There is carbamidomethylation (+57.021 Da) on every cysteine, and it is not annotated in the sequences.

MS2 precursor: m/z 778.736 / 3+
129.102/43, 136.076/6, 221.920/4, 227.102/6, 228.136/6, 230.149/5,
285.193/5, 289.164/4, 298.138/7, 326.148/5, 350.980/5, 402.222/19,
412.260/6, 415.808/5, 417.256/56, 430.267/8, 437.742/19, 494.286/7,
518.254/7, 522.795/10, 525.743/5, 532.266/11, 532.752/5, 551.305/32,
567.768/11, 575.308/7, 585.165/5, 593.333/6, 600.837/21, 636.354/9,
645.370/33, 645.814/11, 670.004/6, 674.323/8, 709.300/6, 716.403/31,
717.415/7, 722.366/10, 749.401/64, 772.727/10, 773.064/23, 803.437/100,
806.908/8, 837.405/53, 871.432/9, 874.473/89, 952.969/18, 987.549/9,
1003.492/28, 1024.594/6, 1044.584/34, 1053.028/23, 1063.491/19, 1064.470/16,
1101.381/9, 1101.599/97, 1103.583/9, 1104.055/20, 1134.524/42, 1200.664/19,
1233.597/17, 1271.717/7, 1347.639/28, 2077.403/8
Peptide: KTVTYEDPQ[Deamidated]AVGGLASALDNRK (high, 99%)
PTMs: deamidation on Q9; Formula: C100H164N28O36; Calculated monoisotopic mass: 2333.1863 Da; Matched intensity: 87%; Backbone bonds with an ion: 16 of 21; Protein match: TOM1-like protein 2 (TOM1L2, Q6ZVM7); Species: Homo sapiens; Residues whose order the peaks leave open: K1-T2, P8-Q9, L18-D19, N20-K22
Matched peaks:
129.102/43 = y1-H2O, 136.076/6 = imm(Y), 221.920/4 = ?, 227.102/6 = int. PQ[Deamidated], 228.136/6 = int. AVG, 230.149/5 = b2,
285.193/5 = ?, 289.164/4 = ?, 298.138/7 = int. PQ[Deamidated]A, 326.148/5 = ?, 350.980/5 = ?, 402.222/19 = y7^2+,
412.260/6 = b4-H2O, 415.808/5 = ?, 417.256/56 = y3, 430.267/8 = b4, 437.742/19 = y8^2+, 494.286/7 = y9^2+,
518.254/7 = ?, 522.795/10 = y10^2+, 525.743/5 = ?, 532.266/11 = ?, 532.752/5 = ?, 551.305/32 = y11^2+,
567.768/11 = b10^2+, 575.308/7 = ?, 585.165/5 = ?, 593.333/6 = b5, 600.837/21 = y12^2+, 636.354/9 = y13^2+,
645.370/33 = y5, 645.814/11 = b12^2+, 670.004/6 = ?, 674.323/8 = b13^2+, 709.300/6 = ?, 716.403/31 = y6,
717.415/7 = ?, 722.366/10 = b6, 749.401/64 = y15^2+, 772.727/10 = precursor-H2O^3+, 773.064/23 = precursor-NH3^3+, 803.437/100 = y7,
806.908/8 = y16^2+, 837.405/53 = b7, 871.432/9 = y17^2+, 874.473/89 = y8, 952.969/18 = y18^2+, 987.549/9 = y9,
1003.492/28 = y19^2+, 1024.594/6 = ?, 1044.584/34 = y10, 1053.028/23 = y20^2+, 1063.491/19 = b9, 1064.470/16 = ?,
1101.381/9 = ?, 1101.599/97 = y11, 1103.583/9 = ?, 1104.055/20 = ?, 1134.524/42 = b10, 1200.664/19 = y12,
1233.597/17 = b11, 1271.717/7 = y13, 1347.639/28 = b13, 2077.403/8 = ?

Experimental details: The origin of the sample is Homo sapiens. Protease: trypsin. Fragmentation = HCD.